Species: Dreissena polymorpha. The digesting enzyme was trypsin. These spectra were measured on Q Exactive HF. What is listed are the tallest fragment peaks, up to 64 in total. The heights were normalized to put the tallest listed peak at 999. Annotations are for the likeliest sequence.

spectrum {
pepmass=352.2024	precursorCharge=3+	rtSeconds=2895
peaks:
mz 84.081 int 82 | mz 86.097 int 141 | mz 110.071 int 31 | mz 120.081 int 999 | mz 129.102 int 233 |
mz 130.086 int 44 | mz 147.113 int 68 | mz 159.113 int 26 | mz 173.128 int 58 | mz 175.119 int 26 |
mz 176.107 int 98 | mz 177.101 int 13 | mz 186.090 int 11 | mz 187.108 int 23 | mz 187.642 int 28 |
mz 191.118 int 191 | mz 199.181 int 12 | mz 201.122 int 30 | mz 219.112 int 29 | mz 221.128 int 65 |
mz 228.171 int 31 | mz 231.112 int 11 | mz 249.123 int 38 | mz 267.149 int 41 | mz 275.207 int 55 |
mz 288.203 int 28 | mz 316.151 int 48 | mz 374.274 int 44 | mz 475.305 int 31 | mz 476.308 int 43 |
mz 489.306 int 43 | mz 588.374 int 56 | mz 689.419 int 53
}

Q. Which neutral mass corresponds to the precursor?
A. 1053.585 Da. Working: subtract the proton mass 1.00728 from the m/z, then multiply by 3.

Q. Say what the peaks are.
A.
- y1+ +K, 147.11
- y2+ +K, 275.21
- y3+ +V, 374.27
- y3++, 187.64
- y4+ +D, 489.31
- y5+ +V, 588.37
- y6+ +T, 689.42
- b2+ +AF, 219.11
- y1-H2O+, 129.10
- y1-NH3+, 130.09
- a2+, 191.12
- int TV-CO, 173.13
- int TV, 201.12
- int FT-CO, 221.13
- int VK, 228.17
- int FT-H2O, 231.11
- int FT, 249.12
- int TVD, 316.15
- imm. K-NH3, 84.08
- imm. F, 120.08

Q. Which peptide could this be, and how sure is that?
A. AFFTVDVKK
P(correct): 0.99

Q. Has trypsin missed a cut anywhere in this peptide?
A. The sequence shows 1: after K8.